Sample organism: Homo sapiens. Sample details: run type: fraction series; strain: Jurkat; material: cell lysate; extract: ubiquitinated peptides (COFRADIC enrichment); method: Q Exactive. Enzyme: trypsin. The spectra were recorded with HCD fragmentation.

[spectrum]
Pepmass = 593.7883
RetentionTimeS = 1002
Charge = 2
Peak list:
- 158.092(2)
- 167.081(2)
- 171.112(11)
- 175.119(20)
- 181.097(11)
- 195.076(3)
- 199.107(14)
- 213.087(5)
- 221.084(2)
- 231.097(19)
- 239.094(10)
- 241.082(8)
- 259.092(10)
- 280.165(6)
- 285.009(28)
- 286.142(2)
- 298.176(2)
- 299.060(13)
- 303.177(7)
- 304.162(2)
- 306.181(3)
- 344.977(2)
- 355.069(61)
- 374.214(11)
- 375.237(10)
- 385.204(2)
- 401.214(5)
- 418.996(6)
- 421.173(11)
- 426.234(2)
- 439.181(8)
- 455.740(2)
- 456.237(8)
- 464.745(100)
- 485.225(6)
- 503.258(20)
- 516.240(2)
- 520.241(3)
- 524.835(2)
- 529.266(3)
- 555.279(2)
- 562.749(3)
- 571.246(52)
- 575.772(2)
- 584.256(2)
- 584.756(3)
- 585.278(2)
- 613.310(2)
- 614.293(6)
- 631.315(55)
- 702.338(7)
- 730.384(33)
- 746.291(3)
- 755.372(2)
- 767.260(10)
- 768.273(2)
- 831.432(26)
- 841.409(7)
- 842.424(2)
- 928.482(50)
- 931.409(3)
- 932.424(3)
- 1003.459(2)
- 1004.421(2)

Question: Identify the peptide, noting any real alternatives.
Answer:
#1 EEPTVQQ(deam)AQR | 95%

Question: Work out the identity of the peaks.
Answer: 175.119 is y(1), 303.177 is y(2), 374.214 is y(3), 503.258 is y(4), 631.315 is y(5), 730.384 is y(6), 831.432 is y(7), 928.482 is y(8), 464.745 is y(8)++, 529.266 is y(9)++, 259.092 is b(2), 158.092 is y(1)-NH3, 614.293 is y(5)-NH3, 455.740 is y(8)-H2O++, 241.082 is b(2)-H2O, 439.181 is b(4)-H2O, 231.097 is a(2), 585.278 is p-NH3++, 171.112 is internal-PT-CO, 181.097 is internal-PT-H2O, 199.107 is internal-PT, 280.165 is internal-PTV-H2O, 298.176 is internal-PTV, 426.234 is internal-PTVQ, 555.279 is internal-PTVQQ(deam)

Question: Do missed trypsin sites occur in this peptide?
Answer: No.

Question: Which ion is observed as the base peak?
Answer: The identity of the m/z 464.745 peak is y(8)++: the last 8 residues (PTVQQAQR), charge 2+.